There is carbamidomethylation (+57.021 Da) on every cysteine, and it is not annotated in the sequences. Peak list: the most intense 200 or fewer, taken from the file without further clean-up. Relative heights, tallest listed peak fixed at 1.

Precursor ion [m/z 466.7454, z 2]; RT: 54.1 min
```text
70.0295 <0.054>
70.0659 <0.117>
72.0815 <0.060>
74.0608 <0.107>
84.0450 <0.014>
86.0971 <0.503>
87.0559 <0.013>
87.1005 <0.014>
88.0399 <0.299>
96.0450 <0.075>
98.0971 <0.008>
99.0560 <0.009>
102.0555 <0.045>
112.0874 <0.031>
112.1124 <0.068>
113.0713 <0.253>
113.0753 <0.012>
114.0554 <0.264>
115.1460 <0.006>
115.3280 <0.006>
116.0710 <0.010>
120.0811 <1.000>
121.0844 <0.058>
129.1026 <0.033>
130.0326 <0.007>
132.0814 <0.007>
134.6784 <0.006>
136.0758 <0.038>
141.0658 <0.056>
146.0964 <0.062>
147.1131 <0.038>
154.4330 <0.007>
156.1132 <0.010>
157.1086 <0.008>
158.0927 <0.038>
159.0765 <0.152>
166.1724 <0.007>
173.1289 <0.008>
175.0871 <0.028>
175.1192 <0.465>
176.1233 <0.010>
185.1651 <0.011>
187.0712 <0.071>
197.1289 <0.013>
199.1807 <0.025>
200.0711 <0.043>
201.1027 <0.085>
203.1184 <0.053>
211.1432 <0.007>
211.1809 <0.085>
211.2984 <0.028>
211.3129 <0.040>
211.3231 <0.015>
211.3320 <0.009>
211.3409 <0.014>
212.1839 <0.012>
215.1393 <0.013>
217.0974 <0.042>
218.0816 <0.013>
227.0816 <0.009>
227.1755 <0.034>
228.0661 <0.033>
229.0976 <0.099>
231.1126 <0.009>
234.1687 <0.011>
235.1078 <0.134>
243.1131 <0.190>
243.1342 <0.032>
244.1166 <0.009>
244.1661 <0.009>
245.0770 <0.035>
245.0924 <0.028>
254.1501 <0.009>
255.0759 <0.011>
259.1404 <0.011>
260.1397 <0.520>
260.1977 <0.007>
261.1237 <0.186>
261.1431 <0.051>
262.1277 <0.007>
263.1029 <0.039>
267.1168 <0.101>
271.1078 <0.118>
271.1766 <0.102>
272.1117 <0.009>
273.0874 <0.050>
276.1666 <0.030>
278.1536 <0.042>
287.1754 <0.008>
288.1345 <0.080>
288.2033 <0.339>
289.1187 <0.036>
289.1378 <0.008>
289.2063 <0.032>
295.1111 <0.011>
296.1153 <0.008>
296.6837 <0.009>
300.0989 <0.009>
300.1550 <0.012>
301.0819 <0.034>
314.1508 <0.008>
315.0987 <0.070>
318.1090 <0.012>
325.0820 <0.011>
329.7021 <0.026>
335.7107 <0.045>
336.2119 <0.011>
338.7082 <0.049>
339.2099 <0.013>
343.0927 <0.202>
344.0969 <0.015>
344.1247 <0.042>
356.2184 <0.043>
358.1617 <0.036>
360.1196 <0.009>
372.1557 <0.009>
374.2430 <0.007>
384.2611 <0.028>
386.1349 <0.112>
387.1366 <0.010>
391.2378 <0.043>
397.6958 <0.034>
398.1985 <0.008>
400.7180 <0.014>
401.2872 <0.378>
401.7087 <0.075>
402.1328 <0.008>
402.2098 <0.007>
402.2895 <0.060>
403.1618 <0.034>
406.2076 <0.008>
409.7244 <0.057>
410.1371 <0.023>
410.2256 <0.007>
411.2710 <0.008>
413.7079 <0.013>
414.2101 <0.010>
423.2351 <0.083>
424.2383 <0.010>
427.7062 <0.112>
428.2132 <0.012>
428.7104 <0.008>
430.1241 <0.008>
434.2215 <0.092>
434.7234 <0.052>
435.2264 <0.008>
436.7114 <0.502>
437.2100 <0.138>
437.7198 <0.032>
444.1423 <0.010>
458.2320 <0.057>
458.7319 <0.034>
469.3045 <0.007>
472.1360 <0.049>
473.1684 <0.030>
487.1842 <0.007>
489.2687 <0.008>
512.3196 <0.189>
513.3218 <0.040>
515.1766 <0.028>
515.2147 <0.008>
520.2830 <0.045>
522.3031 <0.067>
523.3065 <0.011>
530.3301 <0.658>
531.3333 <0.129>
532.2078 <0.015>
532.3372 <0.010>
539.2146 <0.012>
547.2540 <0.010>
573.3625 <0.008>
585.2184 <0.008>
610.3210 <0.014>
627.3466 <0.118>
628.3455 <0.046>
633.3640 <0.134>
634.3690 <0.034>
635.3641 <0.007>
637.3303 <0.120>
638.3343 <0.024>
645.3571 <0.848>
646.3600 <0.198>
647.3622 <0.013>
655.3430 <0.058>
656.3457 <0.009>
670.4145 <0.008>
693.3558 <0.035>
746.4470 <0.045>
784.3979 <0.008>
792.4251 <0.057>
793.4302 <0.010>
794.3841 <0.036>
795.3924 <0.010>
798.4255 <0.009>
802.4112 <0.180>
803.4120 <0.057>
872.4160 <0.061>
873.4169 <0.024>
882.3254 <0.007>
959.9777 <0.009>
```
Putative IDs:
#1 (+26.02)-NFDEILR	more likely than not, 80%
Neutral mass: 931.476 Da
Annotation:
84.05 → imm. E-H2O
86.10 → imm. L/I
87.06 → imm. N
87.10 → imm. L/I isotope
88.04 → imm. D
102.06 → imm. E
112.09 → imm. R-NH3
113.07 → a1
120.08 → imm. F
121.08 → imm. F isotope
141.07 → b1
157.11 → y1-H2O
158.09 → y1-NH3
175.12 → y1
176.12 → y1 isotope
199.18 → internal-IL-CO
215.14 → internal-EI-CO
227.18 → internal-IL
235.11 → internal-FD-CO
243.13 → internal-EI
245.08 → internal-DE
260.14 → a2
261.14 → a2 isotope
263.10 → internal-FD
271.11 → b2-NH3
271.18 → y2-NH3
272.11 → b2-NH3 isotope
288.13 → b2
288.20 → y2
289.14 → b2 isotope
289.21 → y2 isotope
356.22 → internal-EIL
358.16 → internal-DEI
384.26 → y3-NH3
386.13 → b3-NH3
387.14 → b3-NH3 isotope
401.29 → y3
403.16 → b3
458.23 → p-NH3 2+
458.73 → p-NH3 2+ isotope
512.32 → y4-H2O
513.32 → y4-H2O isotope
515.18 → b4-NH3
530.33 → y4
531.33 → y4 isotope
532.21 → b4
532.34 → y4 2nd isotope
627.35 → y5-H2O
628.35 → y5-H2O isotope
645.36 → y5
646.36 → y5 isotope
647.36 → y5 2nd isotope
792.43 → y6
793.43 → y6 isotope

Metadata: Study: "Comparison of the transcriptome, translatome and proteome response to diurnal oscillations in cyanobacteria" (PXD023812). Sampled organism(s): Synechocystis sp. PCC 6803 substr. GT-I. Sample details: strain: PCC 6803 substrain GT-I; material: cells; medium: BG-11; setting: turbidostat photobioreactor, artificial day-night light regime, 7% CO2. Proteolysis was carried out with trypsin. Which instrument and fragmentation? Q Exactive HF and HCD.